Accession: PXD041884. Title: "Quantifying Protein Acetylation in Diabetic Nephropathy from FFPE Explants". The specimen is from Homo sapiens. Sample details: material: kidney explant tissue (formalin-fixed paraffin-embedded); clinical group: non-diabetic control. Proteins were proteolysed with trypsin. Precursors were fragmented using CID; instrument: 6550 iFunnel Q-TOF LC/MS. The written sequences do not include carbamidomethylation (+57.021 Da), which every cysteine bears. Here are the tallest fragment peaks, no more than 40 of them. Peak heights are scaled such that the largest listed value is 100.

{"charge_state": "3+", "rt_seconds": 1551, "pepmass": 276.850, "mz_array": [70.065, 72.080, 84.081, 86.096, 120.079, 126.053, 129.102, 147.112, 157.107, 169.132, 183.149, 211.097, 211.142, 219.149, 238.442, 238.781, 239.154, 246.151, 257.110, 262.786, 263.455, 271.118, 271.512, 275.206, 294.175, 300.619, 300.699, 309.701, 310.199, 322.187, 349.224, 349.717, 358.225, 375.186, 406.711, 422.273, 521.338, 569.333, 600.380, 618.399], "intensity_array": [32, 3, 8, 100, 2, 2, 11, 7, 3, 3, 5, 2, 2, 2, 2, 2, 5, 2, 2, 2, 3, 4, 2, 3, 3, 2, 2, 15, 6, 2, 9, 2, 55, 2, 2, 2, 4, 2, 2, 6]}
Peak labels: 147.112 y1 | 275.206 y2 | 422.273 y3 | 521.338 y4 | 618.399 y5 | 309.701 y5²⁺ | 358.225 y6²⁺ | 239.154 y6³⁺ | 211.142 b2 | 129.102 y1-H2O | 349.717 y6-NH3²⁺ | 183.149 a2 | 70.065 P immonium | 72.080 V immonium | 84.081 K-NH3 immonium | 86.096 L/I immonium | 120.079 F immonium
Putative peptide: LPPVFKK
Confidence: 99%
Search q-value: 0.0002
Protein match: 3-ketoacyl-CoA thiolase, mitochondrial (ACAA2, P42765)
Residues: 235-241
Taxon: Homo sapiens
Measured neutral mass: 827.528 Da
Residues the ladder does not order: none